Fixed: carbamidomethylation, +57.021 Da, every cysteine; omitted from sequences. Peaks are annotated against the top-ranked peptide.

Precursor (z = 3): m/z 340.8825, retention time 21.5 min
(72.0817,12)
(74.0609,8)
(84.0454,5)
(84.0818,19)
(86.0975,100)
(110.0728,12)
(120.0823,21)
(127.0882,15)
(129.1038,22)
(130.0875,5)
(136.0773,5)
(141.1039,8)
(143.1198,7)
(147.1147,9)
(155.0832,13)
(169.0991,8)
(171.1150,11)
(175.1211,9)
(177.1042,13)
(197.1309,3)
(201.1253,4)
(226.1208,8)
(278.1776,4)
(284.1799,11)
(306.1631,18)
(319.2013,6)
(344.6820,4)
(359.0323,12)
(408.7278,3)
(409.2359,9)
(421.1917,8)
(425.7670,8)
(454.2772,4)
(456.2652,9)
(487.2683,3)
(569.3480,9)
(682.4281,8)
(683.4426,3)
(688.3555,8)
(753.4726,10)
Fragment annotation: 147.1147 = y1, 74.0609 = y1++, 319.2013 = y3, 456.2652 = y4, 569.3480 = y5, 682.4281 = y6, 753.4726 = y7, 425.7670 = y8++, 284.1799 = y8+++, 454.2772 = y9++, 171.1150 = b2, 129.1038 = y1-H2O, 130.0875 = y1-NH3, 201.1253 = y2-NH3, 143.1198 = a2, 127.0882 = internal GP-CO, 141.1039 = internal PA-CO, 155.0832 = internal GP, 169.0991 = internal PA, 226.1208 = internal GPA, 84.0818 = Imm-K-NH3, 86.0975 = Imm-L/I, 110.0728 = Imm-H
Candidate: LGPALIHTAK
Confidence: firm, 99%
Other contenders: none found
Formula: C47H81N13O12 | Theoretical neutral mass: 1019.6128 Da | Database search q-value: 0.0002 | Taxon: Homo sapiens | Peptide ends: one end was not made by the enzyme | Stretches of unproven order: T8-A9

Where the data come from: Sampled organism(s): Homo sapiens. The sample: strain: HK-2; material: cells. Peptides were produced with trypsin as the protease. Fragmentation was carried out by HCD, with Q Exactive as the instrument.